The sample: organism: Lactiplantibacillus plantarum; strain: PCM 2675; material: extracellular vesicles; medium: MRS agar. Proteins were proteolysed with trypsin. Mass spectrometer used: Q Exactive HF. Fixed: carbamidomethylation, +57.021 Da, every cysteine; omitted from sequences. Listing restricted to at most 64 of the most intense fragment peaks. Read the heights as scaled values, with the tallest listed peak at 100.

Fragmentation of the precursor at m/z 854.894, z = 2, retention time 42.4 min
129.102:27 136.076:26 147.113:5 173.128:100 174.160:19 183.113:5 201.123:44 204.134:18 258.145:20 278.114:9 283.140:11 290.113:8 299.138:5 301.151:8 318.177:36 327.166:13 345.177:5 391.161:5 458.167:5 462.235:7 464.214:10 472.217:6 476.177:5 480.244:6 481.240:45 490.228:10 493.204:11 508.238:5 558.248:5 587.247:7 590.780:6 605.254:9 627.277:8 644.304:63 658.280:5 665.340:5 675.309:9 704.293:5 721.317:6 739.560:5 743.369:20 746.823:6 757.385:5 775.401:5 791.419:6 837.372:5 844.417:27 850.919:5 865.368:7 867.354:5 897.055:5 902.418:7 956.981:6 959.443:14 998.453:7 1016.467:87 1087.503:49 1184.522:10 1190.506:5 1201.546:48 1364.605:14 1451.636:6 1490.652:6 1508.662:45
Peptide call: TVGSYNAGDTVYYNGK [very high, 99%]
Theoretical neutral mass: 1707.7740 Da; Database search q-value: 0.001; Measured neutral mass: 1707.773 Da; Cleavage: one end was not made by the enzyme
Annotated peaks:
| m/z | ion |
|---|---|
| 173.13 | a2 |
| 1016.47 | y9 |
| 644.30 | y5 |
| 1087.50 | y10 |
| 1201.55 | y11 |
| 481.24 | y4 |
| 1508.66 | y14 |
| 201.12 | b2 |
| 318.18 | y3 |
| 844.42 | y7 |
| 129.10 | y1-H2O |
| 136.08 | Imm-Y |
| 258.15 | b3 |
| 743.37 | y6 |
| 204.13 | y2 |
| 959.44 | y8 |
| 1364.61 | y12 |
| 327.17 | b4-H2O |
| 464.21 | y4-NH3 |
| 490.23 | b5-H2O |
| 1184.52 | y11-NH3 |
| 605.25 | b6-NH3 |
| 675.31 | b7-H2O |
| 278.11 | internal-YN |
| 301.15 | y3-NH3 |
| 627.28 | y5-NH3 |
| 998.45 | y9-H2O |
| 865.37 | b9 |
| 1451.64 | y13 |
| 1490.65 | y14-H2O |
| 480.24 | a5 |
| 345.18 | b4 |
| 508.24 | b5 |
| 837.37 | a9 |
| 147.11 | y1 |
| 183.11 | b2-H2O |